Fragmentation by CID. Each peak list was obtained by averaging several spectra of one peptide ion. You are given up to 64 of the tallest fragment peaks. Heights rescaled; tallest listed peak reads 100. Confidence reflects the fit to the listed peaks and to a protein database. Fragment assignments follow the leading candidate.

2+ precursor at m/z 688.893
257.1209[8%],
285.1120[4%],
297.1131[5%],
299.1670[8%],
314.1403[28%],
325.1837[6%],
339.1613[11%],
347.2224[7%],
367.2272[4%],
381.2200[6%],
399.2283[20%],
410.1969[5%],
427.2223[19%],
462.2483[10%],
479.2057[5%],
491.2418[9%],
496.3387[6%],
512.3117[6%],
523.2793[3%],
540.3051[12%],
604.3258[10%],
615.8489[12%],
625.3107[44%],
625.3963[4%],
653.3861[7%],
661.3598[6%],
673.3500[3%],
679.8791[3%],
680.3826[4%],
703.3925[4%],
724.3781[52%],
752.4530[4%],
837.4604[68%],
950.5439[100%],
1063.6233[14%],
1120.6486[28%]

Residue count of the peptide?
13 residues long.

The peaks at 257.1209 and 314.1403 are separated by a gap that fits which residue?
The residue matching the gap of 57.0194 is glycine (G), residue mass 57.0215.

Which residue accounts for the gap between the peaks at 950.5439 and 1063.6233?
Measured gap 113.0794 versus residue mass 113.0841: a match to leucine or isoleucine (L/I).

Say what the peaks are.
y3 347.2224 | y4 462.2483 | y5 625.3107 | y6 724.3781 | y7 837.4604 | y8 950.5439 | y9 1063.6233 | y10 1120.6486 | b3 257.1209 | b4 314.1403 | b5 427.2223 | b6 540.3051 | b7 653.3861 | b8 752.4530 | y11-H2O²⁺ 615.8489 | b4-NH3 297.1131 | b5-NH3 410.1969 | b6-NH3 523.2793 | a5 399.2283 | a6 512.3117 | a7 625.3963 | prec-H2O²⁺ 679.8791 | int. QGI 299.1670 | int. YDVT 479.2057 | int. LVYD 491.2418 | prec-H2O²⁺ M+1 680.3826

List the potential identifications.
1) GAQGIILVYDVTK, very strong, 99%